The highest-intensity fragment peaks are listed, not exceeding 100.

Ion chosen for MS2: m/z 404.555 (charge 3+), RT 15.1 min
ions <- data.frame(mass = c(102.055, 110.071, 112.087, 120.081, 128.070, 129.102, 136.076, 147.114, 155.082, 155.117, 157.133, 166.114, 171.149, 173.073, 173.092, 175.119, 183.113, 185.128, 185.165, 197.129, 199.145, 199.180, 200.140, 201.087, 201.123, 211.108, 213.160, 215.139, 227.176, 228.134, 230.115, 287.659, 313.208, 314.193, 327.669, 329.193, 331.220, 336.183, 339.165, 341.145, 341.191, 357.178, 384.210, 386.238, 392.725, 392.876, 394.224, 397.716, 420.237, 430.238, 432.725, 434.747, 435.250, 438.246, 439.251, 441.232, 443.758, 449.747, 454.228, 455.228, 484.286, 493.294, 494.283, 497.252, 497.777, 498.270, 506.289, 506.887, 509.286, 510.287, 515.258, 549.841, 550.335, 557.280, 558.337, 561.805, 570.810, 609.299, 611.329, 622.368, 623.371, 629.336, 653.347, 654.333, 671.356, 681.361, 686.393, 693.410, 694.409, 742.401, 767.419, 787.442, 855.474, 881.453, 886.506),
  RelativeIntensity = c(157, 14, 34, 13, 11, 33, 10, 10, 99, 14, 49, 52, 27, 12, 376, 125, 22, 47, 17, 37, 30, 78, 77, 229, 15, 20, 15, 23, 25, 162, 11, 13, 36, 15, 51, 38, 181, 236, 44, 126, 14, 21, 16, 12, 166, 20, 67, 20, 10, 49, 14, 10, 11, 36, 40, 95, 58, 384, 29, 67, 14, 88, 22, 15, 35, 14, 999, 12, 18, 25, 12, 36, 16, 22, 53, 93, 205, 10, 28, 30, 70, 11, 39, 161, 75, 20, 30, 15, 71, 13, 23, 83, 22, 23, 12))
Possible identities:
1. AELNLPQDRR (99%)
Calculated mass: 1210.6418 Da; Intensity explained: 70%; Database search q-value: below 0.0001; Protein match: UDP-N-acetylglucosamine--N-acetylmuramyl-(pentapeptide) pyrophosphoryl-undecaprenol N-acetylglucosamine transferase (murG, B2UPW1); Residues: 188-197; Protein's organism: Akkermansia muciniphila; Observed mass: 1210.643 Da; Residues the ladder does not order: Q7-D8
Fragment annotation:
imm. E	102.055
imm. R-NH3	112.087
y2²⁺	166.114
a2	173.092
y1	175.119
internal-LN-CO	200.140
b2	201.087
internal-LN	228.134
y4²⁺	287.659
y2-H2O	313.208
y2-NH3	314.193
y5-NH3²⁺	327.669
y2	331.220
y5²⁺	336.183
internal-ELN-H2O	339.165
internal-PQD	341.145
internal-ELN	357.178
y6-NH3²⁺	384.210
y6²⁺	392.725
y7-NH3²⁺	441.232
y7²⁺	449.747
internal-LPQD	454.228
y8-NH3²⁺	497.777
y8²⁺	506.289
y4-NH3	557.280
y9-H2O²⁺	561.805
y9²⁺	570.810
y5-H2O	653.347
y5-NH3	654.333
y5	671.356
y6-NH3	767.419

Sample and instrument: The sample material stems from Akkermansia muciniphila ATCC BAA-835. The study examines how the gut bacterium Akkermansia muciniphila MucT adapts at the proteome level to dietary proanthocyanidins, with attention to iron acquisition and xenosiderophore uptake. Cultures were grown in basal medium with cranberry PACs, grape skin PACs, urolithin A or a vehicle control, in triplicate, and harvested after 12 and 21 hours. Experimental condition: strain: MucT (ATCC BAA-835); material: cells; medium: basal medium; treatment: vehicle control; time: 21 h. Proteins were subjected to digestion with trypsin. Spectra were recorded on Orbitrap Exploris 480 using HCD fragmentation.